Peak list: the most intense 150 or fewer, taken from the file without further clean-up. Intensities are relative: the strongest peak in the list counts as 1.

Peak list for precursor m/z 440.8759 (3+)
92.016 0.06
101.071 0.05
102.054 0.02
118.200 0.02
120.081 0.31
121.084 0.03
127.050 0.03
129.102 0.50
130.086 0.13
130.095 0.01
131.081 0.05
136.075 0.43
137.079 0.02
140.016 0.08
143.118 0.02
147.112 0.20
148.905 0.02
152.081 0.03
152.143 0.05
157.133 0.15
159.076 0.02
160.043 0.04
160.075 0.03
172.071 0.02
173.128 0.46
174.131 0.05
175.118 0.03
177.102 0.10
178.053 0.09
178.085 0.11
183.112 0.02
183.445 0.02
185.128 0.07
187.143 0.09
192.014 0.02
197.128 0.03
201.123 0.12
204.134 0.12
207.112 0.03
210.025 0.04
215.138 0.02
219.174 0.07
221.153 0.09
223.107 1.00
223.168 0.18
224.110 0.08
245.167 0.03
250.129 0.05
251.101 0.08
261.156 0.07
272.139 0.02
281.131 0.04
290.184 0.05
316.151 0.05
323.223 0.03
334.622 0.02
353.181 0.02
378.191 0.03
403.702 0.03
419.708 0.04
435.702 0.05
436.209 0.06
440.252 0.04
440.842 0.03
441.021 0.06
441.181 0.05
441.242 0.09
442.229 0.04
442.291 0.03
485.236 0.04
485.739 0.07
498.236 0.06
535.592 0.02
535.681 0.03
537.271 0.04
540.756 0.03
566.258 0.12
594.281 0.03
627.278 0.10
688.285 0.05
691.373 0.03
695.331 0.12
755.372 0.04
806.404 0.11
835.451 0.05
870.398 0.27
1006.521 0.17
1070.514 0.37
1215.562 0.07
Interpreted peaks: 102.054 [imm(E)] | 120.081 [imm(F)] | 121.084 [imm(F) M+1] | 129.102 [y_1-H2O] | 130.086 [y_1-NH3] | 136.075 [imm(Y)] | 137.079 [imm(Y) M+1] | 147.112 [y_1] | 173.128 [int. TV-CO] | 174.131 [int. TV-CO M+1] | 183.112 [int. TV-H2O] | 201.123 [int. TV] | 204.134 [y_2] | 223.107 [a_2] | 224.110 [a_2 M+1] | 251.101 [b_2] | 316.151 [int. TVD] | 378.191 [y_6²⁺] | 403.702 [y_7-CH4SO²⁺] | 435.702 [y_7²⁺] | 485.236 [y_8²⁺] | 498.236 [y_4] | 627.278 [y_5] | 691.373 [y_6-CH4SO] | 755.372 [y_6] | 806.404 [y_7-CH4SO] | 870.398 [y_7] | 1006.521 [y_9-CH4SO] | 1070.514 [y_9] | 1215.562 [y_10-H2O]
Best match: SYTVDKEFM[Oxidation]GK - high
Mods: oxidation on M9
Observed mass: 1319.606 Da
Residues the ladder does not order: S1-Y2, F8-M9

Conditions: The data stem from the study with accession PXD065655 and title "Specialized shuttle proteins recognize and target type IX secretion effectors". The sample originates from Flavobacterium johnsoniae. Conditions of this sample: strain: CJ1827 (streptomycin-resistant derivative of ATCC 17061); material: cell lysate; medium: Casitone Yeast Extract (CYE); extract: anti-GFP co-immunoprecipitation after DSSO cross-linking. The peptides come from proteins digested with trypsin. Instrument | Q Exactive Plus. Processing: isotope clusters collapsed and converted to charge 1; other peaks left as measured.